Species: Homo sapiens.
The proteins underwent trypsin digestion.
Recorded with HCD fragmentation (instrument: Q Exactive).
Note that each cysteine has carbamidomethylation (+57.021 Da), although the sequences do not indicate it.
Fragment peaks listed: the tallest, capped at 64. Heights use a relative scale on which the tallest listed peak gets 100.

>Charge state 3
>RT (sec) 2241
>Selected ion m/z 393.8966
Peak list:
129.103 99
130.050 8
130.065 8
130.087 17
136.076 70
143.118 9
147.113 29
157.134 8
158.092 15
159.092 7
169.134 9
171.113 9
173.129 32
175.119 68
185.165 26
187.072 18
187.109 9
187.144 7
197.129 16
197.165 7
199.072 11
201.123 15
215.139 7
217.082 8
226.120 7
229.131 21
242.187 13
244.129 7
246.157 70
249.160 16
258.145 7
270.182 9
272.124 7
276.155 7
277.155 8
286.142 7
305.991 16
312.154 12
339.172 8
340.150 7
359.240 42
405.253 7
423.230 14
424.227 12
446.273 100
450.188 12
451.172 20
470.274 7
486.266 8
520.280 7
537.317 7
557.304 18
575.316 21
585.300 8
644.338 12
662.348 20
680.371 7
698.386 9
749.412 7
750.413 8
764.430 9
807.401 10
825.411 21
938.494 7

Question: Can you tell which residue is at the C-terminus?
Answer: R (arginine).

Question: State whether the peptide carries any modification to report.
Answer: No modification to report.

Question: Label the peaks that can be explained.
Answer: 136.08 -> imm. Y | 158.09 -> y1-NH3 | 169.13 -> b3-H2O²⁺ | 173.13 -> int SL-CO | 175.12 -> y1 | 199.07 -> int SE-H2O | 201.12 -> int SL | 217.08 -> int SE | 229.13 -> y2-NH3 | 242.19 -> b2 | 246.16 -> y2 | 249.16 -> int LY-CO | 277.16 -> int LY | 359.24 -> y3 | 405.25 -> int KLY | 446.27 -> y4 | 557.30 -> y5-H2O | 575.32 -> y5 | 644.34 -> y6-H2O | 662.35 -> y6 | 807.40 -> y7-H2O | 825.41 -> y7 | 938.49 -> y8

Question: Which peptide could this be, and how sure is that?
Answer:
1. IKLYSESLAR: 99%